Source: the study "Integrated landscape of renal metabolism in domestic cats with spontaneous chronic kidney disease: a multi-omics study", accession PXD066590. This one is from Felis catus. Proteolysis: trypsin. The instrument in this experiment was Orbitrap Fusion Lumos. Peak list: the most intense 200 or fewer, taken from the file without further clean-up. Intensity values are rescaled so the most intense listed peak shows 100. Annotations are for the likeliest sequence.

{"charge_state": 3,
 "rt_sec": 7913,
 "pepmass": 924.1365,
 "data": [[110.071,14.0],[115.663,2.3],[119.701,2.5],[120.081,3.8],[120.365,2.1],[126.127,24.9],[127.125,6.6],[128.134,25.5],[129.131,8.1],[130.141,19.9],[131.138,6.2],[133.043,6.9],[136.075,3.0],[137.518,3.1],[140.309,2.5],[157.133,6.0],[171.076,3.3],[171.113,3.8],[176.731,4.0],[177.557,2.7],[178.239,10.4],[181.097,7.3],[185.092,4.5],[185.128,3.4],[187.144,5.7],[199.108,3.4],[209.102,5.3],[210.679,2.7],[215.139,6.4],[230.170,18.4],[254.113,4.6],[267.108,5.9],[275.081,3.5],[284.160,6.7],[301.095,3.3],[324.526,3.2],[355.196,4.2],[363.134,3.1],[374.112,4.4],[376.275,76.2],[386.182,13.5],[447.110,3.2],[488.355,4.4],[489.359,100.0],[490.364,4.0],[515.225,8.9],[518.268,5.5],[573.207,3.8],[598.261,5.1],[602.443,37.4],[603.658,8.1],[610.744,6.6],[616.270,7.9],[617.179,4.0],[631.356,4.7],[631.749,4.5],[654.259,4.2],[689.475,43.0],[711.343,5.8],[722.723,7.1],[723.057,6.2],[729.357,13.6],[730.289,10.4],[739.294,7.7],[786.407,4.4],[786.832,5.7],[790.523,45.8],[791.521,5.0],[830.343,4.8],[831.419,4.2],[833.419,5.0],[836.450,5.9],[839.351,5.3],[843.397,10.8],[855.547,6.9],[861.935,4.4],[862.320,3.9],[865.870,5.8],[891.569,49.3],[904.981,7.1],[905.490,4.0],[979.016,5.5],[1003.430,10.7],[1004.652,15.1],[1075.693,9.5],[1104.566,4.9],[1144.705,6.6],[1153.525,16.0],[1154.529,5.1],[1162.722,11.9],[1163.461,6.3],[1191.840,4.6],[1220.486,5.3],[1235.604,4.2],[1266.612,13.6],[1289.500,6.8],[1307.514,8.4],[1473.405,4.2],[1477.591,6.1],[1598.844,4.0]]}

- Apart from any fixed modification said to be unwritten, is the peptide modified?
  Yes (carbamidomethylation on C8, carbamidomethylation on C9 and a TMT 6/10/11-plex tag on K23).

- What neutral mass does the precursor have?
  By the relation M = (m/z − 1.00728) × 3, M is 2769.388 Da.

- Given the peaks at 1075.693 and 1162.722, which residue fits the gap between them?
  Gap of 87.029 observed, consistent with residue mass 87.032 for serine (S).

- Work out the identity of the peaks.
  y(1)+ +K(+229.16) 376.275
y(2)+ +L 489.359
y(3)+ +I 602.443
y(4)+ +S 689.475
y(5)+ +T 790.523
y(6)+ +T 891.569
y(7)+ +L 1004.652
y(8)+ +A 1075.693
y(9)+ +S 1162.722
b(3)+ +TFH 386.182
b(4)+ +E 515.225
b(5)+ +T 616.270
b(6)+ +L 729.357
b(7)+ +N 843.397
b(8)+ +C(+57.02) 1003.430
b(9)+ +C(+57.02) 1163.461
b(10)+ +G 1220.486
b(10)++ 610.744
b(11)+ +S 1307.514
b(11)++ 654.259
y(9)-H2O+ 1144.705
b(5)-H2O+ 598.261
b(6)-H2O+ 711.343
b(11)-H2O+ 1289.500
b(13)-H2O+ 1477.591
b(13)-H2O++ 739.294
b(15)-H2O++ 839.351
int AL-CO 157.133
int AL 185.128
int TL-CO 187.144
int TL 215.139
int HE 267.108
int NC(+57.02) 275.081
H immonium 110.071
F immonium 120.081
C(cam) immonium 133.043
cleaved tag 230.170
tag reporter 126.127
tag reporter 127.125
tag reporter 128.134
tag reporter 129.131
tag reporter 130.141
tag reporter 131.138
y(2)+ iso1 490.364
y(5)+ iso1 791.521

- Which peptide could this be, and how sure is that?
    TFHETLNC(+57.02)C(+57.02)GSSTLSALTTSILK(+229.16) (confidence 99%)

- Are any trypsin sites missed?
  No, none.

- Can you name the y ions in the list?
  y1, y2, y3, y4, y5, y6, y7, y8 and y9.

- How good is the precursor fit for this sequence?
  theoretical_mz=924.1366; error=-0.1 ppm.